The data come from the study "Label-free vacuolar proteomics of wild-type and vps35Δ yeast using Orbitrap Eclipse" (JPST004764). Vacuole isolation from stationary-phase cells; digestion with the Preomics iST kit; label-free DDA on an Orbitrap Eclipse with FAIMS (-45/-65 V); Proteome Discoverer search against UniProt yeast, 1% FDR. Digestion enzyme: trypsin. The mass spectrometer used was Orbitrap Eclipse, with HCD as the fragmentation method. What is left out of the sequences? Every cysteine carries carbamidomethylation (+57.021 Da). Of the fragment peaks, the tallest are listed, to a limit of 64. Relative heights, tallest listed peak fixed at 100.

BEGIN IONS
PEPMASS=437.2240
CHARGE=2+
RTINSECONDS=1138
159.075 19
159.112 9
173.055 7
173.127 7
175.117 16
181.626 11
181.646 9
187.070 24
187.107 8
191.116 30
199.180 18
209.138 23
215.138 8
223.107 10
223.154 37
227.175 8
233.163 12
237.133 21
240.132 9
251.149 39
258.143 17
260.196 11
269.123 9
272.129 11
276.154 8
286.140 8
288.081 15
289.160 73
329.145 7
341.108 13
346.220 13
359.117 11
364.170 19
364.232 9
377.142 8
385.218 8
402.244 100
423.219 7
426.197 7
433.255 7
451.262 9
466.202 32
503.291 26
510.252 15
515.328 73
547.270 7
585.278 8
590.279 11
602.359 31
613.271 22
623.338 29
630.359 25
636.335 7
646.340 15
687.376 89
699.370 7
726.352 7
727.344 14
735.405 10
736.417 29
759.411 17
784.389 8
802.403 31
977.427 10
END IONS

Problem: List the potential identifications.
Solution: ADGDLLGGR - high

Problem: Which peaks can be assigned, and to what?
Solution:
159.075 a2
173.055 internal DG
175.117 y1
187.070 b2
199.180 internal LL-28
227.175 internal LL
286.140 internal GDL
288.081 internal DGD
289.160 y3
341.108 b4-18
359.117 b4
385.218 y4-17
402.244 y4
515.328 y5
585.278 b6
630.359 y6
687.376 y7
784.389 y8-18
802.403 y8